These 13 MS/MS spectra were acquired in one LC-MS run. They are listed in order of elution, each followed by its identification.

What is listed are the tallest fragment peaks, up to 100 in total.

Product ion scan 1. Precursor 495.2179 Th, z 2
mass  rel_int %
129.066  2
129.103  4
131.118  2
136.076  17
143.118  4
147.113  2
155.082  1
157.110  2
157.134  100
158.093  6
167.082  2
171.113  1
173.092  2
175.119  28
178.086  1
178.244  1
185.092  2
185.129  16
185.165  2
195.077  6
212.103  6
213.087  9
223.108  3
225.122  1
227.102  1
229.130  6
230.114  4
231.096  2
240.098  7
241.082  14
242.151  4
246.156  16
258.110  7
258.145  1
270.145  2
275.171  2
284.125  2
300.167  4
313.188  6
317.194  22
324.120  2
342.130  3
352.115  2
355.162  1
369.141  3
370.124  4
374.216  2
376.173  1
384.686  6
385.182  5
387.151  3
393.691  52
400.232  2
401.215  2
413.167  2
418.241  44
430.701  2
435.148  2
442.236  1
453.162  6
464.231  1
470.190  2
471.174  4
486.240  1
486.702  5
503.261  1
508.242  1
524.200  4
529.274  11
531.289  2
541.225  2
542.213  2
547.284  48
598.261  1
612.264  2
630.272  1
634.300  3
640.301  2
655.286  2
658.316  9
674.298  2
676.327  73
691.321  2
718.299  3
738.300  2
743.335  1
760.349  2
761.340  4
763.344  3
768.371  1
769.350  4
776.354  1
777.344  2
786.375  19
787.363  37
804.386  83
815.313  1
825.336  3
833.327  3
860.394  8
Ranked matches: {"RDYYGC[+57.0215]R": "high, 90%"}
Observed mass: 988.421 Da | Residues the ladder does not order: none
Ions assigned: 136.076: imm(Y), 157.110: y(1)-18, 158.093: y(1)-17, 175.119: y(1), 486.702: precursor-17(2+), 598.261: b(4), 655.286: b(5), 718.299: y(5), 815.313: b(6), 833.327: y(6)
Looks chimeric with: AIQEETAAR, charge 2, m/z 494.76; its peaks: 185.129: b(2), 246.156: y(2), 313.188: b(3), 317.194: y(3), 418.241: y(4), 547.284: y(5), 676.327: y(6), 804.386: y(7)

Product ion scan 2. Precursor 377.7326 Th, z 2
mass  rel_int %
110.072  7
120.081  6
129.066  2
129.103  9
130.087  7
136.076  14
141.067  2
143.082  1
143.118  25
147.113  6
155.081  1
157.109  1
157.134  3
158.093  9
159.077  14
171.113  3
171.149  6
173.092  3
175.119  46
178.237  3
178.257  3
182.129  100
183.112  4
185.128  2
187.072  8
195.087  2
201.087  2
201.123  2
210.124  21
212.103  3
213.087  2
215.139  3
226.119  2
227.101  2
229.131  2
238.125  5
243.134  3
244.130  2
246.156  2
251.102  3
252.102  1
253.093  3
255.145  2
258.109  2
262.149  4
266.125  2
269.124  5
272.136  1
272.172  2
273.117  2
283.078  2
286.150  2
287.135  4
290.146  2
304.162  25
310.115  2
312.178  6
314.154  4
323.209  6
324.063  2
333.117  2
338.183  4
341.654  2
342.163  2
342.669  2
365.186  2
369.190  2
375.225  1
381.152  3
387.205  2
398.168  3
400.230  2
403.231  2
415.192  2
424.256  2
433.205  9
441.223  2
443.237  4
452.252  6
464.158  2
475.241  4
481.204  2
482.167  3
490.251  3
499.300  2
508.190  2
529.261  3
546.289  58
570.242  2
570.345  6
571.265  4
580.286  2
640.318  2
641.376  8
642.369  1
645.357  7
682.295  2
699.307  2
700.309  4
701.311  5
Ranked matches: {"IAAVQPR": "high, 90%"}
Observed mass: 753.451 Da | Residues the ladder does not order: none
Ions assigned: 157.109: y(1)-18, 157.134: a(2), 158.093: y(1)-17, 175.119: y(1), 185.128: b(2), 255.145: y(2)-17, 272.172: y(2), 400.230: y(3), 499.300: y(4), 641.376: y(6)

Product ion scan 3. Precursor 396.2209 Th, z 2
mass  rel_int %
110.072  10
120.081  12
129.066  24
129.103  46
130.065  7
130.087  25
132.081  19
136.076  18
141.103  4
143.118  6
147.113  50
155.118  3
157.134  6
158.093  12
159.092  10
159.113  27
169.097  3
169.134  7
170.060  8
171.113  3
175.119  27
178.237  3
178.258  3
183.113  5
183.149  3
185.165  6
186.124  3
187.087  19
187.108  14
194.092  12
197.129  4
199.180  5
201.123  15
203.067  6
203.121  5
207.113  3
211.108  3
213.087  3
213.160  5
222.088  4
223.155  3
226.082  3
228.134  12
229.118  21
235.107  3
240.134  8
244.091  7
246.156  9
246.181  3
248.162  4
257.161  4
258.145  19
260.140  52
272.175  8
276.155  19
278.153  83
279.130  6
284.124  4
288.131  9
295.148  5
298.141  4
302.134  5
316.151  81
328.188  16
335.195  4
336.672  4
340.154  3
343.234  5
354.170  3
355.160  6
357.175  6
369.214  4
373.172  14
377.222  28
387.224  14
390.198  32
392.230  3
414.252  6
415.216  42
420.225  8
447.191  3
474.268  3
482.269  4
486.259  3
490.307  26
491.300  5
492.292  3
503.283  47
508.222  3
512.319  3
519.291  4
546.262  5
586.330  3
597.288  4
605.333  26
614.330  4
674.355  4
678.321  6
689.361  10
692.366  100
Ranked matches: {"VSDLVMK": "very high, 99%"}
Observed mass: 790.427 Da | Residues the ladder does not order: none
Ions assigned: 129.103: y(1)-18, 130.087: y(1)-17, 147.113: y(1), 159.113: a(2), 169.097: b(2)-18, 187.108: b(2), 278.153: y(2), 284.124: b(3)-18, 298.141: internal SDL-18, 302.134: b(3), 316.151: internal SDL, 328.188: internal DLV, 377.222: y(3), 387.224: a(4), 415.216: b(4), 490.307: y(4), 605.333: y(5), 674.355: y(6)-18, 692.366: y(6)

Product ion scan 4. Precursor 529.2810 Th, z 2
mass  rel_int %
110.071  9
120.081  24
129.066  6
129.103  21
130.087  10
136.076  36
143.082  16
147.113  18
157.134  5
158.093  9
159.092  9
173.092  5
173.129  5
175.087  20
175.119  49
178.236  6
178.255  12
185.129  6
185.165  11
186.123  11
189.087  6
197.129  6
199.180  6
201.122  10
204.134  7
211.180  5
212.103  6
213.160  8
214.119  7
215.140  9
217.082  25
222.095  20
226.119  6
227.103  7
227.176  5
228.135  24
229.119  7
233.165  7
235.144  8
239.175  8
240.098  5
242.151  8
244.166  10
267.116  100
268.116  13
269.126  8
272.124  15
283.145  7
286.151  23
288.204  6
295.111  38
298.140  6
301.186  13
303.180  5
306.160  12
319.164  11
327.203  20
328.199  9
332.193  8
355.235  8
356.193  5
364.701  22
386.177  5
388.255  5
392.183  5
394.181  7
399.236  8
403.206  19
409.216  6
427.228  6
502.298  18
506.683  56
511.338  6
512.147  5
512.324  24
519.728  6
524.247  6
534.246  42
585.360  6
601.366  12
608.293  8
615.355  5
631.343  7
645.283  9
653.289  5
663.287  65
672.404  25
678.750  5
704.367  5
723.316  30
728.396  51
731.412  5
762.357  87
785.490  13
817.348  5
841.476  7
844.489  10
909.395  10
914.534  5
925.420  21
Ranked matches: {"TDLPEAVGAGK": "high, 90%"}
Observed mass: 1056.547 Da | Residues the ladder does not order: T1-D2, A6-V7, G8-A9
Ions assigned: 129.103: y(1)-18, 130.087: y(1)-17, 147.113: y(1), 186.123: y(2)-18, 189.087: a(2), 204.134: y(2), 217.082: b(2), 332.193: y(4), 364.701: y(8)(2+), 502.298: y(6), 631.343: y(7), 728.396: y(8), 841.476: y(9)
Looks chimeric with: AAELAVNAAVK, charge 2, m/z 528.81; its peaks: 143.082: b(2), 272.124: b(3), 388.255: y(4), 601.366: y(6), 672.404: y(7), 785.490: y(8), 914.534: y(9)

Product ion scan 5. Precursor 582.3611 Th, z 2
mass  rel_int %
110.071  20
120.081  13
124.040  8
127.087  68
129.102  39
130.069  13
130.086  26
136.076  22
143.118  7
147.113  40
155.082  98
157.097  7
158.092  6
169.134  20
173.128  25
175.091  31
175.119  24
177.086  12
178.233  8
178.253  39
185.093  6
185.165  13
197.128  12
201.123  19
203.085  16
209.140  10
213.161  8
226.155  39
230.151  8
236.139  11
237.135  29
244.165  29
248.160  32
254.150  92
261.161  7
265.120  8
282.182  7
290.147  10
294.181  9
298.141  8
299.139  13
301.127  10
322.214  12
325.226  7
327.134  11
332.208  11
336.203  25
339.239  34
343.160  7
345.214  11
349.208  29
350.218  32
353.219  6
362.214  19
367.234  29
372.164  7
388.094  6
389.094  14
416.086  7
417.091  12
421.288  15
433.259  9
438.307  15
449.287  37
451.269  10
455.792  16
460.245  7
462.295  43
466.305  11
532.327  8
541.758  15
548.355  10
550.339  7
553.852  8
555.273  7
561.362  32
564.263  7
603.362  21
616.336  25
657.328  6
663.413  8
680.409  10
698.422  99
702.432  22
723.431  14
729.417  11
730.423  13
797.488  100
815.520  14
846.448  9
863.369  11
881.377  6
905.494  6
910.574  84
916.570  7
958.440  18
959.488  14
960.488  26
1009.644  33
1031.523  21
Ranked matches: {"GPVLVHVITTK": "very high, 99%"}
Observed mass: 1162.708 Da | Residues the ladder does not order: none
Ions assigned: 110.071: imm(H), 127.087: a(2), 129.102: y(1)-18, 130.086: y(1)-17, 147.113: y(1), 155.082: b(2), 169.134: internal PV-28, 185.165: internal VL-28, 197.128: internal PV, 209.140: internal VH-28, 213.161: internal VL, 226.155: a(3), 230.151: y(2)-18, 236.139: b(3)-18, 237.135: internal VH, 248.160: y(2), 254.150: b(3), 336.203: internal VHV, 339.239: a(4), 349.208: y(3), 350.218: internal LVH, 367.234: b(4), 438.307: a(5), 449.287: internal VLVH, 451.269: internal HVIT, 455.792: y(8)(2+), 462.295: y(4), 466.305: b(5), 553.852: y(10)(2+), 561.362: y(5), 603.362: b(6), 680.409: y(6)-18, 698.422: y(6), 702.432: b(7), 797.488: y(7), 815.520: b(8), 910.574: y(8), 916.570: b(9), 1009.644: y(9)

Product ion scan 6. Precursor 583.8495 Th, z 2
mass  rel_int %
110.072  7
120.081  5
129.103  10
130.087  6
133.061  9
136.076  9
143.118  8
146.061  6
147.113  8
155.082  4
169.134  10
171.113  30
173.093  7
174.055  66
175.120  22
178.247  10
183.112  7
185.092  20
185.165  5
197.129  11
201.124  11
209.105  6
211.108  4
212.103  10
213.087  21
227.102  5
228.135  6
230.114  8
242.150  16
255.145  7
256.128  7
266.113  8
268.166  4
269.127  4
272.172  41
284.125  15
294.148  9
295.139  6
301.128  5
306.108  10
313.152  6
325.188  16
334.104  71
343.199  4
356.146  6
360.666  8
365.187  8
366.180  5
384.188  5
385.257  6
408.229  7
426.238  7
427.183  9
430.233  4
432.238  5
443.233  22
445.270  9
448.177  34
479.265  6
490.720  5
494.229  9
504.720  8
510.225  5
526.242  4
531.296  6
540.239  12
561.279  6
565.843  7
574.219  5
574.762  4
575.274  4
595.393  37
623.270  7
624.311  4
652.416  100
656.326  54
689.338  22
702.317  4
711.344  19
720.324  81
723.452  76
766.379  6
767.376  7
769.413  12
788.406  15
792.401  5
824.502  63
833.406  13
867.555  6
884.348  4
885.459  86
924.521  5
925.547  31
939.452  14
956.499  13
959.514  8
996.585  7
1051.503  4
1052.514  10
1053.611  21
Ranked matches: {"LGATTAGPLIPR": "very high, 99%"}
Observed mass: 1165.684 Da | Residues the ladder does not order: P8-L9
Ions assigned: 143.118: a(2), 171.113: b(2), 175.120: y(1), 212.103: internal GAT-18, 230.114: internal GAT, 242.150: b(3), 255.145: y(2)-17, 268.166: internal GPL, 272.172: y(2), 325.188: b(4)-18, 343.199: b(4), 385.257: y(3), 426.238: b(5)-18, 595.393: y(5), 652.416: y(6), 723.452: y(7), 824.502: y(8), 925.547: y(9), 996.585: y(10), 1053.611: y(11)
Looks chimeric with: DPAPVQEWAR, charge 2, m/z 584.79; its peaks: 213.087: b(2), 284.125: b(3), 432.238: y(3), 561.279: y(4), 689.338: y(5), 788.406: y(6), 885.459: y(7), 956.499: y(8)

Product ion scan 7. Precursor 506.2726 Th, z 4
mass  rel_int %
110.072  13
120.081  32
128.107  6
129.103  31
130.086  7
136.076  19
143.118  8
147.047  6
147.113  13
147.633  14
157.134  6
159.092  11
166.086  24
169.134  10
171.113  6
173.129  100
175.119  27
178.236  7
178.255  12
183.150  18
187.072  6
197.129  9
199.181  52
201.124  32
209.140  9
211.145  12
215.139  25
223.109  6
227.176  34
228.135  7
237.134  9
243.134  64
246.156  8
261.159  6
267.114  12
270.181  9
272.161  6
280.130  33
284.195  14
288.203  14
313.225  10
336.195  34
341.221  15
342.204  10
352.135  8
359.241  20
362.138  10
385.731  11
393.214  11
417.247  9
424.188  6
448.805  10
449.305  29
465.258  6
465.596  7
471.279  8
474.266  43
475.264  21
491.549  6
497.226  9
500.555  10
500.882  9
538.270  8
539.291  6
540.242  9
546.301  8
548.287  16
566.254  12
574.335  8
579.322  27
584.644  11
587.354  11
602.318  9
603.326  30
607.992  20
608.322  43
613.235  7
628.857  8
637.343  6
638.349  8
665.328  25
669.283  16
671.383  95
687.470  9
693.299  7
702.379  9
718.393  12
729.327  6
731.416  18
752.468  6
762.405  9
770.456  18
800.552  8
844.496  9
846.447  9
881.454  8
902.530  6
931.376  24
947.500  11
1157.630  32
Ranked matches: {"TVADLEHVPLTDKWELR": "very high, 99%"}
Observed mass: 2021.061 Da | Residues the ladder does not order: T1-V2, D4-E6, P9-L10
Ions assigned: 110.072: imm(H), 159.092: imm(W), 173.129: a(2), 175.119: y(1), 201.124: b(2), 272.161: b(3), 288.203: y(2), 417.247: y(3), 465.258: y(11)(3+), 465.596: y(11)(3+) 13C, 579.322: y(9)(2+), 603.326: y(4), 607.992: y(15)(3+), 608.322: y(15)(3+) 13C, 628.857: y(10)(2+), 731.416: y(5), 846.447: y(6), 947.500: y(7), 1157.630: y(9)
Looks chimeric with: SDSHLEFDLDLAR, charge 3, m/z 506.58; its peaks: 246.156: y(2), 359.241: y(3), 474.266: y(4), 540.242: b(5), 587.354: y(5), 669.283: b(6), 702.379: y(6), 931.376: b(8)

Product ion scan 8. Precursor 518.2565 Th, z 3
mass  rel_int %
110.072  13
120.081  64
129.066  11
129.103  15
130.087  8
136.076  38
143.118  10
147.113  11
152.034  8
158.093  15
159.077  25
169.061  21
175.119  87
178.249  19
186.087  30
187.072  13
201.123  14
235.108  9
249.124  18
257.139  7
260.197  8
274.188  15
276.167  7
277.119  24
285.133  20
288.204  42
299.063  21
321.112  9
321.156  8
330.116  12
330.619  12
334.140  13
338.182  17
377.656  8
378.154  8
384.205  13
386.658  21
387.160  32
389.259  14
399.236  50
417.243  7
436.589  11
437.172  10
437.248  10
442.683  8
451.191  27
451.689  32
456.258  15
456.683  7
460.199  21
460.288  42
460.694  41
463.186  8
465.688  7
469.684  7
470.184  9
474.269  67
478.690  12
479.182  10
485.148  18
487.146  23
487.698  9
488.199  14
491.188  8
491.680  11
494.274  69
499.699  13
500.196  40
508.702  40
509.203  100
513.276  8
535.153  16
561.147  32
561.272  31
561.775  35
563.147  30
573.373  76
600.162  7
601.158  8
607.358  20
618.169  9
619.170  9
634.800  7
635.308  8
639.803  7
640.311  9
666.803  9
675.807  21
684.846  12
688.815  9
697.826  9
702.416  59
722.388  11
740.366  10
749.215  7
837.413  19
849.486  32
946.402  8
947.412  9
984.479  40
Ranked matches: {"GQVFHFDDLGVYR": "very high, 99%"}
Source protein: Transcriptional regulator, CdaR family (Moth_2125, Q2RGM2) | Taxon: Moorella thermoacetica | Observed mass: 1551.748 Da | Residues the ladder does not order: G1-Q2
Ions assigned: 110.072: imm(H), 120.081: imm(F), 136.076: imm(Y), 158.093: a(2), 169.061: b(2)-17, 175.119: y(1), 186.087: b(2), 321.156: y(2)-17, 338.182: y(2), 384.205: internal VFH, 437.248: y(3), 494.274: y(4), 561.272: y(9)(2+), 561.775: y(9)(2+) 13C, 607.358: y(5), 634.800: y(10)(2+), 722.388: y(6), 837.413: y(7), 946.402: b(8), 947.412: b(8) 13C, 984.479: y(8)
Looks chimeric with: DAFELALTR, charge 2, m/z 518.28; its peaks: 187.072: b(2), 276.167: y(2), 334.140: b(3), 460.288: y(4), 463.186: b(4), 573.373: y(5), 702.416: y(6), 849.486: y(7)

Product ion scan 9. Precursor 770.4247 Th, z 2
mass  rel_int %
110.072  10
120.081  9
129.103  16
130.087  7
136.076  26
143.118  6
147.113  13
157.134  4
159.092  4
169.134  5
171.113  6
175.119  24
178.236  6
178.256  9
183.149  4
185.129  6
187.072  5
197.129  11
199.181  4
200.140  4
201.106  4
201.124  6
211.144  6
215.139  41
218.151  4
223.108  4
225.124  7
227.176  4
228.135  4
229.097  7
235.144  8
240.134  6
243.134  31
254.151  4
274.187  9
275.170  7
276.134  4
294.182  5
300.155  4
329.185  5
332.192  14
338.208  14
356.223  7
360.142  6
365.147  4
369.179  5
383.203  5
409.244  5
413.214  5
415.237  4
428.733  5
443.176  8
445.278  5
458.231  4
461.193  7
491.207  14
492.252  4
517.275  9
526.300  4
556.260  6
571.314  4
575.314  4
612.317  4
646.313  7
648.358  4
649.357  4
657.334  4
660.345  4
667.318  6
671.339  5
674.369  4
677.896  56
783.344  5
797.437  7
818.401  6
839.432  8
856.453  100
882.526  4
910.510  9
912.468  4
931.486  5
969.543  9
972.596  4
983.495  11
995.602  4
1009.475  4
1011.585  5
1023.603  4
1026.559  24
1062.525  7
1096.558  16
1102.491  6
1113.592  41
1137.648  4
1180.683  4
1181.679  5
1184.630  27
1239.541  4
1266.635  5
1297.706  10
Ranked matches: {"EILASGLPLENEVR": "very high, 99%"}
Observed mass: 1538.835 Da | Residues the ladder does not order: E1-I2, P8-L9, N11-E12
Ions assigned: 143.118: internal GL-28, 157.134: internal LA-28, 171.113: internal GL, 175.119: y(1), 183.149: internal LP-28, 185.129: internal LA, 199.181: internal IL-28, 211.144: internal LP, 215.139: a(2), 225.124: b(2)-18, 227.176: internal IL, 243.134: b(2), 274.187: y(2), 329.185: internal LASG, 338.208: b(3)-18, 356.223: b(3), 409.244: b(4)-18, 428.733: y(7)(2+), 517.275: y(4), 571.314: b(6), 646.313: y(5), 649.357: y(12)(2+), 839.432: y(7)-17, 856.453: y(7), 969.543: y(8), 1026.559: y(9), 1096.558: y(10)-17, 1113.592: y(10), 1184.630: y(11), 1266.635: b(12), 1297.706: y(12)

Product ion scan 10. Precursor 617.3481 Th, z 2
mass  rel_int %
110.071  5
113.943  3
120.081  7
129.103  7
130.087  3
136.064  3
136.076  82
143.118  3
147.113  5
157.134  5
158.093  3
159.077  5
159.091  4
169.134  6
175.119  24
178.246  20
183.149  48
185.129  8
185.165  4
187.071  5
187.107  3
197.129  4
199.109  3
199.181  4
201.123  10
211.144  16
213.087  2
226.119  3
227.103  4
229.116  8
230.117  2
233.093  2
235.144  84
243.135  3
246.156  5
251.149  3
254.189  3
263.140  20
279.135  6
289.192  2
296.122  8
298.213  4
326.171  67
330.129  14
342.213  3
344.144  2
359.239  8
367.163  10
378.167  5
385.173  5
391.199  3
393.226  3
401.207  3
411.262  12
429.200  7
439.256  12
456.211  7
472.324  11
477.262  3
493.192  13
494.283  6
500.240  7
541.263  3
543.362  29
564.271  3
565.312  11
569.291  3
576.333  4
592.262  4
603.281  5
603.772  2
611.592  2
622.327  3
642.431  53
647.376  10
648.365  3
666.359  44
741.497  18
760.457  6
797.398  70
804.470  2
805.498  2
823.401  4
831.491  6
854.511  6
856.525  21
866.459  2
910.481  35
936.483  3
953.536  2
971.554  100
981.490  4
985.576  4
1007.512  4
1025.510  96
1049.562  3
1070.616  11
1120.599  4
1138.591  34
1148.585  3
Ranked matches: {"YVDDVVAIIAR": "very high, 99%"}
Observed mass: 1232.682 Da | Residues the ladder does not order: none
Ions assigned: 136.076: imm(Y), 158.093: y(1)-17, 175.119: y(1), 235.144: a(2), 246.156: y(2), 263.140: b(2), 298.213: internal AII, 330.129: internal VDD, 342.213: y(3)-17, 359.239: y(3), 378.167: b(3), 429.200: internal VDDV, 472.324: y(4), 493.192: b(4), 543.362: y(5), 592.262: b(5), 642.431: y(6), 741.497: y(7), 856.525: y(8), 953.536: y(9)-18, 971.554: y(9), 1070.616: y(10)

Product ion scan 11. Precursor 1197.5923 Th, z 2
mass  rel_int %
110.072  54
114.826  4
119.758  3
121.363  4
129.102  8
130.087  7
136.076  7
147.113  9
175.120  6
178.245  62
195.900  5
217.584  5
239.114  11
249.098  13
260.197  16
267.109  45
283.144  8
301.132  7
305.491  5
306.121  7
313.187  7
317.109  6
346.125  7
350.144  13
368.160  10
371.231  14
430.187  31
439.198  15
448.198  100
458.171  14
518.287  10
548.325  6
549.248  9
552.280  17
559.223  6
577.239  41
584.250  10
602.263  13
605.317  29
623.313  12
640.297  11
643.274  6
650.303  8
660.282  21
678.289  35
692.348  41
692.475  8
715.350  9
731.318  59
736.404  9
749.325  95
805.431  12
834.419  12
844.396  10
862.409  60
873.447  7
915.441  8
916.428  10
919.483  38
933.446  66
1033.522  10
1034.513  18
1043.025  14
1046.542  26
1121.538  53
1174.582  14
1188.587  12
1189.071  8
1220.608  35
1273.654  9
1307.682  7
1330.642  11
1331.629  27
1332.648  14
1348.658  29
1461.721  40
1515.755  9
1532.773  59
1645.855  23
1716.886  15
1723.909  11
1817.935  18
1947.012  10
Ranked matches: {"FYHETAIAIQVSDNLSSEELK": "very high, 99%"}
Observed mass: 2393.170 Da | Residues the ladder does not order: F1-H3
Ions assigned: 110.072: imm(H), 129.102: y(1)-18, 130.087: y(1)-17, 136.076: imm(Y), 147.113: y(1), 239.114: internal HE-28, 249.098: internal HE-18, 260.197: y(2), 267.109: internal HE, 283.144: a(2), 301.132: internal YH, 313.187: internal AIQ, 317.109: internal SDN, 346.125: internal SEE, 350.144: internal HET-18, 368.160: internal HET, 371.231: y(3)-18, 430.187: b(3)-18, 448.198: b(3), 518.287: y(4), 549.248: a(4), 559.223: b(4)-18, 577.239: b(4), 605.317: y(5), 660.282: b(5)-18, 678.289: b(5), 692.348: y(6), 731.318: b(6)-18, 749.325: b(6), 805.431: y(7), 834.419: a(7), 844.396: b(7)-18, 862.409: b(7), 915.441: b(8)-18, 919.483: y(8), 933.446: b(8), 1033.522: y(19)-18(2+), 1034.513: y(9), 1046.542: b(9), 1121.538: y(10), 1174.582: b(10), 1188.587: precursor-18(2+), 1189.071: precursor-17(2+), 1220.608: y(11), 1273.654: b(11), 1330.642: y(12)-18, 1331.629: y(12)-17, 1348.658: y(12), 1461.721: y(13), 1515.755: y(14)-17, 1532.773: y(14), 1645.855: y(15), 1716.886: y(16), 1817.935: y(17), 1947.012: y(18)

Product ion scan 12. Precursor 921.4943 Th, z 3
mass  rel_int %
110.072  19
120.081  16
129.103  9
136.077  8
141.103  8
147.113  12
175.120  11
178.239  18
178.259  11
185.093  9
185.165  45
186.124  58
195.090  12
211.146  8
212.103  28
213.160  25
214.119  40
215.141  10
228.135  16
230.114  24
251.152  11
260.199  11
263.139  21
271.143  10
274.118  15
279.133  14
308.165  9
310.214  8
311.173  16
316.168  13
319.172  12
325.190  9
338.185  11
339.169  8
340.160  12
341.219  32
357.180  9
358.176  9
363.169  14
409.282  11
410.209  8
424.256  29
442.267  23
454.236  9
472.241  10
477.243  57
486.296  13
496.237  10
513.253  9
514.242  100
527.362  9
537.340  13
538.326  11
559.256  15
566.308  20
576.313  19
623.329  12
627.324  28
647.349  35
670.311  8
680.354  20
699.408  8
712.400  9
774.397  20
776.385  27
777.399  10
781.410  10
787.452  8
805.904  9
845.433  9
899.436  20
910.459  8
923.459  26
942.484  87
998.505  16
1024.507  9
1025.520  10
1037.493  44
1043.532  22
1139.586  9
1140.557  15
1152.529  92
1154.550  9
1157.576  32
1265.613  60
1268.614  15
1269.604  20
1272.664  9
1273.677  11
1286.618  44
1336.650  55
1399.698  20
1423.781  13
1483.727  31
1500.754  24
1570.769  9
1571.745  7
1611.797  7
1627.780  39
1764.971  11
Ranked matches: {"EADFVSLHVPLMPSTTHLISTPELK": "high, 90%"}
Observed mass: 2761.461 Da | Residues the ladder does not order: E1-H8, P10-M12, P13-L18, I19-T21, P22-E23
Ions assigned: 110.072: imm(H), 120.081: imm(F), 129.103: y(1)-18, 147.113: y(1), 260.199: y(2), 442.267: y(8)-17(2+), 486.296: y(4), 712.400: y(13)(2+), 787.452: y(7), 899.436: b(8), 998.505: b(9), 1423.781: y(13), 1764.971: y(16)
Looks chimeric with: NVGSFAIDNFEAVGTSGR, charge 2, m/z 920.94; its peaks: 175.120: y(1), 214.119: b(2), 271.143: b(3), 358.176: b(4), 477.243: y(5), 576.313: y(6), 647.349: y(7), 1483.727: y(14), 1570.769: y(15), 1627.780: y(16)

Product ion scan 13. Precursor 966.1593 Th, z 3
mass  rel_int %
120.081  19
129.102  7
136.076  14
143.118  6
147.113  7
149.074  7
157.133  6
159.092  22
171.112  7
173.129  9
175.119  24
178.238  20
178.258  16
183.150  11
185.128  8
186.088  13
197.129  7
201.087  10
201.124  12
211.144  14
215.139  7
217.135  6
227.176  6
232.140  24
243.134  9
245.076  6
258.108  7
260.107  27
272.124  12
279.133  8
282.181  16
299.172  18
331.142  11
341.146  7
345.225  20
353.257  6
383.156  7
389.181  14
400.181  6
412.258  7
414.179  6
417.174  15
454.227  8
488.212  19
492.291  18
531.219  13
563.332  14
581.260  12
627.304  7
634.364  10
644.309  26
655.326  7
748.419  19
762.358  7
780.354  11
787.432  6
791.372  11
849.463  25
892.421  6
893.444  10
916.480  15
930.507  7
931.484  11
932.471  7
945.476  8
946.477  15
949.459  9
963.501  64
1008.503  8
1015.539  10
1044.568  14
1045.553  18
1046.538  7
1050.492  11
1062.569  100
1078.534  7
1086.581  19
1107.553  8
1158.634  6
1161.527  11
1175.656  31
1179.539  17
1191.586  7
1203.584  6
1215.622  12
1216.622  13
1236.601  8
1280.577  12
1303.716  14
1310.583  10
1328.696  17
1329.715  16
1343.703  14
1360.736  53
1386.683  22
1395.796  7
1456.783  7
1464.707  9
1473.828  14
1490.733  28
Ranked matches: {"MQAEAIFTGTEMLLGQIVNTNAAFLGR": "very high, 99%"}
Observed mass: 2895.456 Da | Residues the ladder does not order: M1-Q2, E4-A5
Ions assigned: 120.081: imm(F), 143.118: internal LG-28, 157.133: internal AI-28, 171.112: internal LG, 175.119: y(1), 185.128: internal AI, 186.088: internal GQ, 201.087: internal AE, 227.176: internal LL, 232.140: y(2), 260.107: b(2), 272.124: internal AEA, 299.172: internal LGQ, 331.142: b(3), 345.225: y(3), 400.181: internal QAEA, 412.258: internal LLGQ, 492.291: y(4), 531.219: b(5), 563.332: y(5), 634.364: y(6), 644.309: b(6), 748.419: y(7), 791.372: b(7), 849.463: y(8), 892.421: b(8), 945.476: y(9)-18, 946.477: y(9)-17, 949.459: b(9), 963.501: y(9), 1044.568: y(10)-18, 1045.553: y(10)-17, 1050.492: b(10), 1062.569: y(10), 1158.634: y(11)-17, 1161.527: b(11)-18, 1175.656: y(11), 1179.539: b(11), 1303.716: y(12), 1310.583: b(12), 1343.703: y(13)-17, 1360.736: y(13), 1456.783: y(14)-17, 1473.828: y(14)
Looks chimeric with: NESDGVLEAVEEALEIGR, charge 2, m/z 965.47; its peaks: 787.432: y(7), 916.480: y(8), 1015.539: y(9), 1086.581: y(10), 1215.622: y(11)

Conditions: The sample analysed here came from Moorella thermoacetica ATCC 39073. Proteomics of the Moorella thermoacetica-CdS photosynthetic biohybrid system, aiming to clarify electron transport, CO2 fixation and energy production. The sample: strain: ATCC 39073. Enzyme used for proteolysis: trypsin. These are HCD spectra acquired on Orbitrap Fusion Lumos.